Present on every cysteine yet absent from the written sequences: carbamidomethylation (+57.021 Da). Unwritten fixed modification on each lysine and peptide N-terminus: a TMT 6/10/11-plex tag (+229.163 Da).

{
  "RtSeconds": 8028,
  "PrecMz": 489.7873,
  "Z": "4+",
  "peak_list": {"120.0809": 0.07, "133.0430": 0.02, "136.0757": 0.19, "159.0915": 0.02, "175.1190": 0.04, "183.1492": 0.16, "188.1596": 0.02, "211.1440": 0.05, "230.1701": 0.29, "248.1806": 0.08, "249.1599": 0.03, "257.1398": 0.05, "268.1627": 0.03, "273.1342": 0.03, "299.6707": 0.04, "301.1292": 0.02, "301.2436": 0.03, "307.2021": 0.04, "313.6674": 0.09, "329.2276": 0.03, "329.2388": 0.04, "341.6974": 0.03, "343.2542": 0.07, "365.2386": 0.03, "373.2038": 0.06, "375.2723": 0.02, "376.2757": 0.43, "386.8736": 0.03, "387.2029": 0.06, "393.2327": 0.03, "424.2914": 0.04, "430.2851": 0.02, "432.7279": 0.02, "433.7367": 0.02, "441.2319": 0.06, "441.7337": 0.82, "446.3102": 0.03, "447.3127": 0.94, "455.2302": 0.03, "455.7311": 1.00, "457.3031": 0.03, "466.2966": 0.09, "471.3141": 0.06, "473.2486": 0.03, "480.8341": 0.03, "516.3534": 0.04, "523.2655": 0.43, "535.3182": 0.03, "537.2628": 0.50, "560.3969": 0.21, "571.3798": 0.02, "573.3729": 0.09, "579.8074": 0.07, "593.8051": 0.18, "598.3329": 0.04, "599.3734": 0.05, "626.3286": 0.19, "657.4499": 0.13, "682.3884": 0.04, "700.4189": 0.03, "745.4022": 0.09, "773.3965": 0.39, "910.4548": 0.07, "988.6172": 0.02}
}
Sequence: VHCFHYLIPLAK, probability 99%
Molecular formula: C88[13C]8H148N20[15N]2O19S; Calculated monoisotopic mass: 1955.1221 Da; Mass error: -1.0 ppm; Share of listed intensity explained: 67%; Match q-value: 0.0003; From protein: Exocyst complex component 4 (EXOC4, Q96A65); Residues the ladder does not order: none
Annotation:
mz,ion
120.08,immonium F
133.04,immonium C(cam)
136.08,immonium Y
183.15,internal IP-28
211.14,internal IP
230.17,cleaved tag
273.13,internal HY-28
301.13,internal HY
301.24,a1
313.67,b3^2
329.23,y4^2
329.24,b1
376.28,y1
387.20,b4^2
430.29,y2-17
447.31,y2
455.73,b5^2
466.30,b2
537.26,b6^2
560.40,y3
593.81,b7^2
598.33,a3
626.33,b3
657.45,y4
745.40,a4
773.40,b4
910.45,b5

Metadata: The analysed material came from Homo sapiens. Conditions of this sample: material: lung tissue; clinical group: never-smoker lung adenocarcinoma without EGFR or ALK alteration; extract: tryptic peptides, high-pH reversed-phase fraction, global proteome; fraction: 6. Cleavage enzyme: trypsin. Setup: Q Exactive, HCD.